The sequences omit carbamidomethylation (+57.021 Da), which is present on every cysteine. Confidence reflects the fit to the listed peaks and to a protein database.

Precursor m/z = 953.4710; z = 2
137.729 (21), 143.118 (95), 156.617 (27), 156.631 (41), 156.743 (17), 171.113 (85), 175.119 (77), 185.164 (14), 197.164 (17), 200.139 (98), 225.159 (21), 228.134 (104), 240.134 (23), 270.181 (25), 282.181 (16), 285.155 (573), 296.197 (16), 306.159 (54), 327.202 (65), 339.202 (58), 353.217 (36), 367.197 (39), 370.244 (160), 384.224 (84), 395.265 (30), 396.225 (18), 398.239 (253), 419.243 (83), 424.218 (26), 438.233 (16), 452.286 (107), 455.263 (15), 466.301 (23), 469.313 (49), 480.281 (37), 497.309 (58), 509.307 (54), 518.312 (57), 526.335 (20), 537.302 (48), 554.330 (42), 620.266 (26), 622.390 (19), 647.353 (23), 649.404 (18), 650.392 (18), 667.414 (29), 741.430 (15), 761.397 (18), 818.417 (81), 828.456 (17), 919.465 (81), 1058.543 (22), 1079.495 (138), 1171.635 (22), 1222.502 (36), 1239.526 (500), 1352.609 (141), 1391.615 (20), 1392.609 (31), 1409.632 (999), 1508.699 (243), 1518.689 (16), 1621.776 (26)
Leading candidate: GINLVGICCTGNEVLMR [99%]
Theoretical neutral mass: 1904.9271 Da | Mass error: +0.2 ppm | Matched intensity: 82% | Neutral mass: 1904.927 Da | Order not shown by the fragments: G1-I2
Peak annotations:
175.119  y1
306.159  y2
419.243  y3
518.312  y4
647.353  y5
761.397  y6
818.417  y7
919.465  y8
1079.495  y9
1239.526  y10
620.266  y10++
1352.609  y11
1409.632  y12
1508.699  y13
1621.776  y14
171.113  b2
285.155  b3
398.239  b4
497.309  b5
554.330  b6
667.414  b7
1222.502  y10-NH3
1391.615  y12-H2O
1392.609  y12-NH3
480.281  b5-NH3
537.302  b6-NH3
649.404  b7-H2O
650.392  b7-NH3
143.118  a2
370.244  a4
469.313  a5
526.335  a6
270.181  int LVG
327.202  int NLV
384.224  int NLVG
Apparently also in the isolation window: NLPAACVTPVEEGM[+15.9949]TVLTESPAVVEAR (3+, m/z 952.81): b2 228.134, b4 396.225, y8 828.456, y10 1058.543, y11 1171.635

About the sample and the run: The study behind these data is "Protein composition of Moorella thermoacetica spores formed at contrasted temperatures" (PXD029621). The sample was prepared from Moorella thermoacetica ATCC 39073. Experimental condition: strain: ATCC 39073; material: spores; treatment: sporulation at 55 °C; medium: meat liver agar; extract: total spore protein extract. Digestion: trypsin. Mass spectrometer: Exactive Plus. Fragmentation method: HCD.